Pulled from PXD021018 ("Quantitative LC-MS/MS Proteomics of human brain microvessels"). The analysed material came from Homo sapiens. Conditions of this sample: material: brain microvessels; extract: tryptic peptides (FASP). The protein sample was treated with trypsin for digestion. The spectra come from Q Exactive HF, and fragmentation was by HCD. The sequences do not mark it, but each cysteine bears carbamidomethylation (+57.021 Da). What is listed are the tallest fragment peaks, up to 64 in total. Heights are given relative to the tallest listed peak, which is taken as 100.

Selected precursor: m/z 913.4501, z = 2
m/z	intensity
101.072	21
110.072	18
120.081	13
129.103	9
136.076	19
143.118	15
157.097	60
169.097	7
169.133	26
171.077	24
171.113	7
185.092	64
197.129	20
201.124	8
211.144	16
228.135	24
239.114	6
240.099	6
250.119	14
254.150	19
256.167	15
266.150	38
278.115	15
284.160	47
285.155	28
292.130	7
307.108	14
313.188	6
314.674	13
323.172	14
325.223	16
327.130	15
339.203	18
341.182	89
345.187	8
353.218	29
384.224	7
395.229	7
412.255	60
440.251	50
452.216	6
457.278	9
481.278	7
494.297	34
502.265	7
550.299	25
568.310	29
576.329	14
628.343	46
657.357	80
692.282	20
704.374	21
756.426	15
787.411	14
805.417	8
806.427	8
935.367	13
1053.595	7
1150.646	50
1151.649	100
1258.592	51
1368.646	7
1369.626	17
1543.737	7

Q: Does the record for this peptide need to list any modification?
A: None to report.

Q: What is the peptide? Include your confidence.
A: SPVGVQPILNEHTFCAG (confidence 0.99)

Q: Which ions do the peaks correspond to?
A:
m/z 101.072: immonium Q
m/z 110.072: immonium H
m/z 120.081: immonium F
m/z 157.097: a(2)
m/z 185.092: b(2)
m/z 254.150: PVG internal
m/z 256.167: a(3)
m/z 266.150: b(3)-18
m/z 284.160: b(3)
m/z 285.155: GVQ internal
m/z 307.108: y(3)
m/z 313.188: a(4)
m/z 323.172: b(4)-18
m/z 339.203: QPI internal
m/z 341.182: b(4)
m/z 353.218: PVGV internal
m/z 384.224: VGVQ internal
m/z 412.255: a(5)
m/z 440.251: b(5)
m/z 481.278: PVGVQ internal
m/z 550.299: b(6)-18
m/z 568.310: b(6)
m/z 692.282: y(6)
m/z 704.374: PILNEH internal
m/z 935.367: y(8)
m/z 1258.592: y(11)
m/z 1368.646: y(12)-18
m/z 1369.626: y(12)-17

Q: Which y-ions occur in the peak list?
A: y3, y6, y8 and y11.